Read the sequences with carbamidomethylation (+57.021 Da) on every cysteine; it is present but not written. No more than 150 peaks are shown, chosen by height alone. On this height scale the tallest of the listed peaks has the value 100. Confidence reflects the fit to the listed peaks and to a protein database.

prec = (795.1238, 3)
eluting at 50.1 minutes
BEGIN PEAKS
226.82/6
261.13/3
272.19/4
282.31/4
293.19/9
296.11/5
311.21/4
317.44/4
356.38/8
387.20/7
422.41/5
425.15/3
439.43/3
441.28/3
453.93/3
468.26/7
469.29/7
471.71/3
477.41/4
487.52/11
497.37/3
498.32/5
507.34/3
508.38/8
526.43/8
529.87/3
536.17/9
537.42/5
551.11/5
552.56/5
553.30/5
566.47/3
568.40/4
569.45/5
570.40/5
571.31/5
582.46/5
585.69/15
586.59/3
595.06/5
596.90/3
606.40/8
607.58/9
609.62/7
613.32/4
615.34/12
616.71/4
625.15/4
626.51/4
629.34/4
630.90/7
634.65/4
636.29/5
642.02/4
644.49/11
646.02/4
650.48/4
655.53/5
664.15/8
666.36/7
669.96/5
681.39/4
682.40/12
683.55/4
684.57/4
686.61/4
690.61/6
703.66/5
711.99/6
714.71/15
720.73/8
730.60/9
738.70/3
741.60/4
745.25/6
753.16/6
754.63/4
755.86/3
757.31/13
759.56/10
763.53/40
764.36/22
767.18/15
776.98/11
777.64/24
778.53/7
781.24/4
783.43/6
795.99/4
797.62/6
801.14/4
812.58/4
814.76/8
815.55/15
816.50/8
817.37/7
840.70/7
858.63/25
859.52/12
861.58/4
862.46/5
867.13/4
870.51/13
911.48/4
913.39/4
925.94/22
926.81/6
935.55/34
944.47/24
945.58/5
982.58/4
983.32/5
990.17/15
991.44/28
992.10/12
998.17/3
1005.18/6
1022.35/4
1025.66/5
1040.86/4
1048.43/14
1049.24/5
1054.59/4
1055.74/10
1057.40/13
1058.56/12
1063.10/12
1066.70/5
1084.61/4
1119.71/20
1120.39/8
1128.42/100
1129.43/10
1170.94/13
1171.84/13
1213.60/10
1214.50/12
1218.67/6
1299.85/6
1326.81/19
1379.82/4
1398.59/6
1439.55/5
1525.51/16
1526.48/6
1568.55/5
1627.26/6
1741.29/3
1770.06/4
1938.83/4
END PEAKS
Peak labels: 487.52 = y5 | 615.34 = y6 +K | 815.55 = y8 +TV | 944.47 = y9 +E | 1170.94 = y11 +II | 585.69 = y11^2 | 1299.85 = y12 +E | 650.48 = y12^2 | 763.53 = y14^2 +PE | 870.51 = y16^2 +LT | 991.44 = y18^2 +LE | 1048.43 = y19^2 +L | 1128.42 = y20^2 +C | 644.49 = b5 | 757.31 = b6 +L | 858.63 = b7 +T | 1084.61 = b9 +PE | 1213.60 = b10 +E | 607.58 = b10^2 | 1326.81 = b11 +I | 720.73 = b12^2 +I | 498.32 = b4-NH3 | 261.13 = a2 | 714.71 = y7 or y13^2 | 816.50 = y8 isotope | 859.52 = b7 isotope | 945.58 = y9 isotope
Peptide: KCLLELTPEEIIETVKVAGLK
Conf.: 0.99
Theoretical neutral mass: 2382.3444 Da
Intensity explained: 35%
Cleavages seen: 13 of 20
Residues whose order the peaks leave open: L4-E5, P8-E9, T14-V15, V17-K21

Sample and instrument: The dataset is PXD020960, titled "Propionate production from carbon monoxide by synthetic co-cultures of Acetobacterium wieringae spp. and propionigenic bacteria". Species in the dataset: Acetobacterium wieringae and Anaerotignum neopropionicum DSM 3847. Recorded for this sample: strain: Acetobacterium wieringae strain JM + Anaerotignum neopropionicum DSM 3847; material: cell pellet; treatment: carbon monoxide with 20 mM acetate; medium: basal medium with 1 mM formate, 0.1 g/L yeast extract, 20 mM acetate, CO/N2/CO2 (50:30:20) headspace; time: day 4; extract: SDS lysate, in-gel trypsin digest; fraction: gel slice 2. Digestion was done with trypsin. Data were collected with CID fragmentation on LTQ Orbitrap. MS2 resolution: low (0.5 m/z tolerance).